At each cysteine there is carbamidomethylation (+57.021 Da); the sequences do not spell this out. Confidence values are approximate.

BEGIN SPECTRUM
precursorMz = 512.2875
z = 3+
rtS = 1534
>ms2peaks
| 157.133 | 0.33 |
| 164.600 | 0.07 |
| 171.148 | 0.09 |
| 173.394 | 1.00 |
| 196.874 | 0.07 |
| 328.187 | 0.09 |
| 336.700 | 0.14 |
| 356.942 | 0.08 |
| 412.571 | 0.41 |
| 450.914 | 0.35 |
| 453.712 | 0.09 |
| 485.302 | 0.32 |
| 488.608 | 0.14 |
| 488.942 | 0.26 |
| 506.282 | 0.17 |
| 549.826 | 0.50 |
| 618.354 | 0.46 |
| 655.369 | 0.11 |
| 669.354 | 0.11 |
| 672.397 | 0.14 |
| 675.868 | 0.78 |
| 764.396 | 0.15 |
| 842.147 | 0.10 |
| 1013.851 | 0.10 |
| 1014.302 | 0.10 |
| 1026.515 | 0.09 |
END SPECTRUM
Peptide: AIDHEVVVPFRPR
Est. probability: 99%
Modified residues: none
Molecular formula: C70H111N21O18
Monoisotopic mass: 1533.8416 Da
Cleavages seen: 7 of 12
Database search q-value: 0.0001
Taxon: Ferrimicrobium acidiphilum
Residues the ladder does not order: P9-R13
Ions assigned:
m/z 157.133: a2+
m/z 328.187: y5-NH3++
m/z 336.700: y5++
m/z 412.571: y10+++
m/z 450.914: y11+++
m/z 485.302: y8++
m/z 488.608: y12+++
m/z 506.282: precursor-H2O+++
m/z 549.826: y9++
m/z 618.354: y10++
m/z 655.369: y5-NH3+
m/z 672.397: y5+
m/z 675.868: y11++
m/z 764.396: b7+

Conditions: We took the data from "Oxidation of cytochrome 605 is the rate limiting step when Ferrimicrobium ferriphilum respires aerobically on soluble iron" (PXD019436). The sample under study is from Ferrimicrobium acidiphilum DSM 19497. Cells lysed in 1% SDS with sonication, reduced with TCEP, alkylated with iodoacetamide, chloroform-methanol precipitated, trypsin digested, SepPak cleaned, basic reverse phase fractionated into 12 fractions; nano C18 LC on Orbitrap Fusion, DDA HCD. Sample conditions: run type: fraction series; strain: DSM 19497; material: cells; fraction: basic reverse phase fraction 11. The protein sample was treated with trypsin for digestion. Spectra were recorded on Orbitrap Fusion using HCD fragmentation.